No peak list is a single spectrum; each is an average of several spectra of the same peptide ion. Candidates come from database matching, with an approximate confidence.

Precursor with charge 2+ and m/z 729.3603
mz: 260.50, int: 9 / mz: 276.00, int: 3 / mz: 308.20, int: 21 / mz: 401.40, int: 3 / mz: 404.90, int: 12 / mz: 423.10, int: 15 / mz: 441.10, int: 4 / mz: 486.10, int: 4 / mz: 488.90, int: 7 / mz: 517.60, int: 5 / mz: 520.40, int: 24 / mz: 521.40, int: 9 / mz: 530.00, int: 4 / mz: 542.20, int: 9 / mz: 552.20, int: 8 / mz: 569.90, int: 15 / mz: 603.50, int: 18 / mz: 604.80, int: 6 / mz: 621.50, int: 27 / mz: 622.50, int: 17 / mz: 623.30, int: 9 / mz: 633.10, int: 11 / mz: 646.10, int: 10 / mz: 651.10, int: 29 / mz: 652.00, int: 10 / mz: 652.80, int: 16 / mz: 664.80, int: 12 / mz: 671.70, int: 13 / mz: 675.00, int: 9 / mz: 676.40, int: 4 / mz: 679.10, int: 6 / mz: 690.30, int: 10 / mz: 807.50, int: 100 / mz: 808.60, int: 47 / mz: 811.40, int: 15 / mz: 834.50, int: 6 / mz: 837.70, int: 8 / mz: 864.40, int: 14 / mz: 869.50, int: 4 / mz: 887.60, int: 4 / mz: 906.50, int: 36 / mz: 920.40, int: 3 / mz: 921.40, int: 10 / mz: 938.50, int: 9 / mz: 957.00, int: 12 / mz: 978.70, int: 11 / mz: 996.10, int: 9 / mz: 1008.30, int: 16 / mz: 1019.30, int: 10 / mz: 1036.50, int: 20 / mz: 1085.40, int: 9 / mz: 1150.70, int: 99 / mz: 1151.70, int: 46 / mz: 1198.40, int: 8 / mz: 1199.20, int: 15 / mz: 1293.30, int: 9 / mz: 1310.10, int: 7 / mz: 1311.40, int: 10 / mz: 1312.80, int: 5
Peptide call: FC(cam)DEVWTFIIK
Certainty: 0.99
Mods: carbamidomethylation on C2
Elemental formula: C70H100N14O18S
Theoretical neutral mass: 1456.7061 Da
Share of listed intensity explained: 58%
Backbone bonds with an ion: 8 of 10
From protein: Transcription initiation factor IIA subunit 2 (toa2, O74948)
Protein's organism: Schizosaccharomyces pombe
Ions assigned:
807.50	y6+
1150.70	y9+
808.60	y6+ iso1
1151.70	y9+ iso1
906.50	y7+
651.10	b5+
621.50	y5+
520.40	y4+
308.20	b2+
603.50	y5-H2O+
423.10	b3+
652.00	b5+ iso1
521.40	y4+ iso1
1085.40	b8+
938.50	b7+
1198.40	b9+
552.20	b4+
920.40	b7-H2O+

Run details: The biological material was derived from Schizosaccharomyces pombe. Fragmentation was carried out by CID. Low-resolution MS/MS; allow 0.5 m/z on fragment masses.